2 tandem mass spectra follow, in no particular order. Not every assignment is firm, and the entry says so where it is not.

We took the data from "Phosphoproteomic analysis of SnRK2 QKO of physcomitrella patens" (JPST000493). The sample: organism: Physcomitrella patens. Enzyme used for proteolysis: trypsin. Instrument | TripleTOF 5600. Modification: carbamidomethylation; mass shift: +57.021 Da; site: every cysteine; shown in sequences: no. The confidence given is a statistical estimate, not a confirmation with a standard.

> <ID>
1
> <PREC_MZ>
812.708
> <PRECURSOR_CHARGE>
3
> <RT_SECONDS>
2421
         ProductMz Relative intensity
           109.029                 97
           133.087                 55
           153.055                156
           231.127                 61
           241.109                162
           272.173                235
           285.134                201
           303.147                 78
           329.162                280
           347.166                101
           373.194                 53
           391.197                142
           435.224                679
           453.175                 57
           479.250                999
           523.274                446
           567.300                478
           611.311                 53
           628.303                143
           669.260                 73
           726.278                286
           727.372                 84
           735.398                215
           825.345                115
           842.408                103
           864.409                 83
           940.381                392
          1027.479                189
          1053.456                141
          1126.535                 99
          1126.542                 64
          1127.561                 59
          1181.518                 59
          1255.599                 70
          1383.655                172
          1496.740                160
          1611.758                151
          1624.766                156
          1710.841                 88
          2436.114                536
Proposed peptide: KHPDADSLYVEQIDVGEST(+79.97)PR
Confidence in the match: 0.70
Lower-ranked matches: KHPDADSLYVEQIDVGES(+79.97)TPR - 0.25
The doubt is over which residue is modified.
Fragment annotation (top candidate):
- precursor, 2436.114
- y8, 940.381
- y6, 726.278
- y2, 272.173
- b9, 1027.479
- b12, 1383.655
- b13, 1496.740
- b14, 1611.758
- b11^2, 628.303
- y9, 1053.456
- y7, 825.345
- y8-H3PO4, 842.408
- b15, 1710.841
- y7-H3PO4, 727.372
- b8, 864.409
- y5, 669.260
- b11, 1255.599
- b10, 1126.542
- y10, 1181.518

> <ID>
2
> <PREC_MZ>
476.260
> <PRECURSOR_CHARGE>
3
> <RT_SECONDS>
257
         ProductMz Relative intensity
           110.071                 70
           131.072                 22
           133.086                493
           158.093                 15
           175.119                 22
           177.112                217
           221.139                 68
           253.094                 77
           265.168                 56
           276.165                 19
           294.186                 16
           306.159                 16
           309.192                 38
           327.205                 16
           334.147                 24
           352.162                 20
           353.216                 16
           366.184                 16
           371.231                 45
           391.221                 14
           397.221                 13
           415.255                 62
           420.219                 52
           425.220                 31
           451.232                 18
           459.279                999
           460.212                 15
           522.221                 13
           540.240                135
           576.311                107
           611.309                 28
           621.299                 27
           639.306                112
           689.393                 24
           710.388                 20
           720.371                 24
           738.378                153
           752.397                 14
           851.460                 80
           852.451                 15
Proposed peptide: SSIHDVVLVGGSTR
Confidence in the match: 0.65
Lower-ranked matches: STVHDVVLVGGSTR - 0.20
Another sequence also explains some of the peaks.
Fragment annotation (top candidate):
- b7, 738.378
- b5, 540.240
- b6, 639.306
- y6, 576.311
- b8, 851.460
- Imm-H, 110.071
- y4, 420.219
- a6, 611.309
- b6-H2O, 621.299
- y7, 689.393
- b7-H2O, 720.371
- y1, 175.119
- int. HDV, 352.162
- y2, 276.165
- int. HDVV, 451.232
- int. LVGG, 327.205
- y5-NH3, 460.212
- y1-NH3, 158.093